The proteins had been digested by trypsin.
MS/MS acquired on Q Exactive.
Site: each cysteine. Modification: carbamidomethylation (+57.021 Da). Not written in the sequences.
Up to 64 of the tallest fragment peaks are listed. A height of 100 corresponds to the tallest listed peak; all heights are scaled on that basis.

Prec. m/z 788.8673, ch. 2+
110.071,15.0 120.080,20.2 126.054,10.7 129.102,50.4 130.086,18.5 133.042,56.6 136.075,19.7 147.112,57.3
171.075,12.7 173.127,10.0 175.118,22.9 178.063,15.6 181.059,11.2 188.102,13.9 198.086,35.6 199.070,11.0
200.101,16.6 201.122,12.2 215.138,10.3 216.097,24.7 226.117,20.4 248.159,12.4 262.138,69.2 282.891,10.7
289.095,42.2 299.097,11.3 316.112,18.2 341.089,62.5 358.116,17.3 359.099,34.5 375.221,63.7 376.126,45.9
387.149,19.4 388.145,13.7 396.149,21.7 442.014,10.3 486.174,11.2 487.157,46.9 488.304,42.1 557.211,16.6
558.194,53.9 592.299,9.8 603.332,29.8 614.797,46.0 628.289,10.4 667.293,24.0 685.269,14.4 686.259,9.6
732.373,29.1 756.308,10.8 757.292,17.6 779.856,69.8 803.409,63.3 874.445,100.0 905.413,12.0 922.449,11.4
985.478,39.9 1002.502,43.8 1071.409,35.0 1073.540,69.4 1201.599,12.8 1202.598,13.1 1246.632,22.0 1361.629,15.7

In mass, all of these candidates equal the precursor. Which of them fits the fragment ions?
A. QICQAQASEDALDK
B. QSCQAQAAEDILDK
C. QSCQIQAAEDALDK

Candidate B. Count of matched b and y ions: 3 for A, 14 for B and 8 for C.

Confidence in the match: 99%
Identified fragments: y1-H2O (129.102); y1-NH3 (130.086); immonium C(cam) (133.042); y1 (147.112); a2 (188.102); b2-H2O (198.086); b2-NH3 (199.070); int. QA (200.101); b2 (216.097); y2 (262.138); int. CQ (289.095); int. AED (316.112); b3-H2O (358.116); b3-NH3 (359.099); y3 (375.221); b3 (376.126); int. AAED (387.149); b4-H2O (486.174); b4-NH3 (487.157); y4 (488.304); b5-H2O (557.211); b5-NH3 (558.194); y11-H2O²⁺ (592.299); y5 (603.332); b6-H2O (685.269); b6-NH3 (686.259); y6 (732.373); b7-H2O (756.308); b7-NH3 (757.292); p-H2O²⁺ (779.856); y7 (803.409); y8 (874.445); y9-NH3 (985.478); y9 (1002.502); b10-H2O (1071.409); y10 (1073.540); y11 (1201.599); y11 isotope (1202.598); y12 (1361.629)